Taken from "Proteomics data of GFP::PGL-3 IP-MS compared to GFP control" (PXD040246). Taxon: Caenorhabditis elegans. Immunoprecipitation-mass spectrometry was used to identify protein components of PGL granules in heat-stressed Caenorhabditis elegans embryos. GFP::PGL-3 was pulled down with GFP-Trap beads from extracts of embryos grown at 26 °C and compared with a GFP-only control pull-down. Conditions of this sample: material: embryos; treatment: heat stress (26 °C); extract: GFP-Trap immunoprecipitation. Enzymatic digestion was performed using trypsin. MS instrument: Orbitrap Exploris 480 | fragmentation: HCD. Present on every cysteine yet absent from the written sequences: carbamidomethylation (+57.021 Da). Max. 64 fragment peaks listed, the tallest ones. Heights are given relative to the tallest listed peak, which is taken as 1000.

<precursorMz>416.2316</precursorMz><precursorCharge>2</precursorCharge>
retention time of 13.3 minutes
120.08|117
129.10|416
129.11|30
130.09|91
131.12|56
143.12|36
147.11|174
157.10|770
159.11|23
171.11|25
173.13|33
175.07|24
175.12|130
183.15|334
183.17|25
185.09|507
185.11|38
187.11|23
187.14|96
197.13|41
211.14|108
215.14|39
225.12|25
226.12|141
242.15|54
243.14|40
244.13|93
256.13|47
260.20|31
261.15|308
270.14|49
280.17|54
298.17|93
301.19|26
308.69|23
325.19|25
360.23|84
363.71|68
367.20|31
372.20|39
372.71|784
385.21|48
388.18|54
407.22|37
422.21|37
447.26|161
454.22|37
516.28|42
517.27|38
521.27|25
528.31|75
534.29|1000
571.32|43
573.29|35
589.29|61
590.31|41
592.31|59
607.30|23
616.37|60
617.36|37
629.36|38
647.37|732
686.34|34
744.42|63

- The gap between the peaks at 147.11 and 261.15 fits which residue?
  The two peaks differ by 114.04; this matches asparagine (N), residue mass 114.04.

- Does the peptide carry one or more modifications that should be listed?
  No, none.

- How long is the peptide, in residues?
  The peptide has 8 residues.

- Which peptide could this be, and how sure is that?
  SPISSVNK
Estimated probability: 99%

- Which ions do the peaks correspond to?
  147.11 = y(1), 261.15 = y(2), 447.26 = y(4), 534.29 = y(5), 647.37 = y(6), 744.42 = y(7), 372.71 = y(7) 2+, 185.09 = b(2), 298.17 = b(3), 385.21 = b(4), 129.10 = y(1)-H2O, 130.09 = y(1)-NH3, 243.14 = y(2)-H2O, 244.13 = y(2)-NH3, 516.28 = y(5)-H2O, 629.36 = y(6)-H2O, 363.71 = y(7)-H2O 2+, 280.17 = b(3)-H2O, 367.20 = b(4)-H2O, 454.22 = b(5)-H2O, 157.10 = a(2), 407.22 = prec-H2O 2+, 159.11 = int(SV-CO), 175.07 = int(SS), 183.15 = int(PI-CO), 187.11 = int(SV), 211.14 = int(PI), 388.18 = int(SSVN)

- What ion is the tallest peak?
  Identity of m/z 534.29: y(5) - the last 5 residues (SSVNK), charge 1+.